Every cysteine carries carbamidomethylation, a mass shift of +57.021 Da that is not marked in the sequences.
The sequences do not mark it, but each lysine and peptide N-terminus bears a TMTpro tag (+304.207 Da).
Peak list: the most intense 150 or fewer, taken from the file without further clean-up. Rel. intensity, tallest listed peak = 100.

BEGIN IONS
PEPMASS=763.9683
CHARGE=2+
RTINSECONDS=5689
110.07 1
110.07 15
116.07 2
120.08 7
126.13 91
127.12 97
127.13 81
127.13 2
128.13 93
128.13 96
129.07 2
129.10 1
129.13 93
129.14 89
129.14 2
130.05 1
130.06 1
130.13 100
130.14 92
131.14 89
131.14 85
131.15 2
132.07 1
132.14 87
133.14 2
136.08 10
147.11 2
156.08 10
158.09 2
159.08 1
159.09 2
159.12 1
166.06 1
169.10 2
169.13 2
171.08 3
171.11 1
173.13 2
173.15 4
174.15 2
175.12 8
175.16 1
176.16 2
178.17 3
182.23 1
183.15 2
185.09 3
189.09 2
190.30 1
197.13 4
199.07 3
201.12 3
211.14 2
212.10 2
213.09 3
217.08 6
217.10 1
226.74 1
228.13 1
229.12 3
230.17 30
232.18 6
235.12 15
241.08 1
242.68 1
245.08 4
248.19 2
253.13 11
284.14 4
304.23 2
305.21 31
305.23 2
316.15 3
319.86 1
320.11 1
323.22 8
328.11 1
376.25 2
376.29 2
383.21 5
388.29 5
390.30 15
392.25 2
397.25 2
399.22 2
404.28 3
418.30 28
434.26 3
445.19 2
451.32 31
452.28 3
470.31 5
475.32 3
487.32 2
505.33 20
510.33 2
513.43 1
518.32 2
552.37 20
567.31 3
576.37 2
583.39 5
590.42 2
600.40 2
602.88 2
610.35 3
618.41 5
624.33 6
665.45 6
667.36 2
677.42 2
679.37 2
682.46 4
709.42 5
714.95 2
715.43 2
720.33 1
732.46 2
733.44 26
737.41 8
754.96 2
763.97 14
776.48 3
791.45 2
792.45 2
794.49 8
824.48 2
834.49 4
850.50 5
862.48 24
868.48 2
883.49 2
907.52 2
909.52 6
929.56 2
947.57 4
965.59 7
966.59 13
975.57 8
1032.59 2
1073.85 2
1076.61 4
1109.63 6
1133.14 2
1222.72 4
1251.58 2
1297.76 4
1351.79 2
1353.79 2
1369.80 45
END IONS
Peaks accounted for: 451.32 [y1 +K] | 552.37 [y2 +T] | 665.45 [y3 +L] | 794.49 [y4 +E] | 909.52 [y5 +D] | 1109.63 [y7 +SL] | 418.30 [b1 +L] | 505.33 [b2 +S] | 618.41 [b3 +L] | 733.44 [b4 +D] | 862.48 [b5 +E] | 975.57 [b6 +L] | 1076.61 [b7 +T] | 776.48 [y4-H2O] | 487.32 [b2-H2O] | 600.40 [b3-H2O] | 715.43 [b4-H2O] | 390.30 [a1] | 590.42 [a3] | 834.49 [a5] | 947.57 [a6] | 754.96 [precursor-H2O²⁺] | 763.97 [precursor²⁺] | 316.15 [int. SLD] | 445.19 [int. SLDE] | 305.21 [cleaved tag] | 126.13 [reporter ion] | 127.12 [reporter ion] | 127.13 [reporter ion] | 127.13 [reporter ion] | 128.13 [reporter ion] | 128.13 [reporter ion] | 129.13 [reporter ion] | 129.14 [reporter ion] | 129.14 [reporter ion] | 130.13 [reporter ion] | 130.14 [reporter ion] | 131.14 [reporter ion] | 131.14 [reporter ion] | 131.15 [reporter ion] | 132.14 [reporter ion] | 133.14 [reporter ion]
Best hit: LSLDELTK (confidence 99%)
Intensity explained: 77%
Bonds covered: 7 of 7
Source protein: Ubiquitin carboxyl-terminal hydrolase 24 (Usp24, B1AY13)
Residues: 467-474
Taxon: Mus musculus

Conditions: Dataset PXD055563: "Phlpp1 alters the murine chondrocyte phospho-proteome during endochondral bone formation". The material is from Mus musculus. The sample: material: chondrocytes; extract: total protein (unenriched); fraction: 09. The peptides come from proteins digested with trypsin. Spectra from Orbitrap Fusion Lumos.